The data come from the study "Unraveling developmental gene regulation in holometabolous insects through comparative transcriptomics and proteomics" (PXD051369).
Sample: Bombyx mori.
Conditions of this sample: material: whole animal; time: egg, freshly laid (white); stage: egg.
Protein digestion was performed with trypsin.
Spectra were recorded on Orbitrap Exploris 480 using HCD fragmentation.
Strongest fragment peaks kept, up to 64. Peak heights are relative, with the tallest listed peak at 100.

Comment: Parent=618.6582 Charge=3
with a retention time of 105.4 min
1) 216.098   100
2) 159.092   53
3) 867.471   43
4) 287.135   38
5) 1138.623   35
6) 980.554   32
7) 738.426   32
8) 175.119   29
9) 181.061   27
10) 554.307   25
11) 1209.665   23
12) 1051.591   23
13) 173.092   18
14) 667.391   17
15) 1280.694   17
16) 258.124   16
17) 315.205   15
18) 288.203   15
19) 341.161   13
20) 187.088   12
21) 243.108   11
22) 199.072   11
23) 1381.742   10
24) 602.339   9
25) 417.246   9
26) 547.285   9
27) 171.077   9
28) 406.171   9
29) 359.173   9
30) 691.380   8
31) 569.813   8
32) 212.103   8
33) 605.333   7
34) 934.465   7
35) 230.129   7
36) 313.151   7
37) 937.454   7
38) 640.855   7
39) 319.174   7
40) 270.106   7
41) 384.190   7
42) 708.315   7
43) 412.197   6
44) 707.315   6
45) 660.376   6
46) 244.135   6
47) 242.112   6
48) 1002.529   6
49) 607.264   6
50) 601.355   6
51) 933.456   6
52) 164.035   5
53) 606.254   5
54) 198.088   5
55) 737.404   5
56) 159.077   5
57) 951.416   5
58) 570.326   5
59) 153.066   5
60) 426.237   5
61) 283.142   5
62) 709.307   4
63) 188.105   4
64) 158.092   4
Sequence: SQAWTAASALEALHELR
Confidence: 99%
Other candidates: -
Modifications: none
Chemical formula: C81H128N24O26
Precursor error: +5.2 ppm
Intensity explained: 72%
Bonds covered: 15 of 16
Peaks accounted for:
- 158.092: y1-NH3
- 159.077: int AS
- 159.092: W immonium
- 173.092: int TA
- 175.119: y1
- 188.105: a2
- 198.088: b2-H2O
- 199.072: b2-NH3
- 216.098: b2
- 230.129: int AW-CO
- 258.124: int AW
- 270.106: b3-NH3
- 287.135: b3
- 288.203: y2
- 341.161: int AWT-H2O
- 359.173: int AWT
- 417.246: y3
- 554.307: y4
- 569.813: y10++
- 605.333: y11++
- 640.855: y12++
- 667.391: y5
- 691.380: y13++
- 738.426: y6
- 867.471: y7
- 980.554: y8
- 1051.591: y9
- 1138.623: y10
- 1209.665: y11
- 1280.694: y12
- 1381.742: y13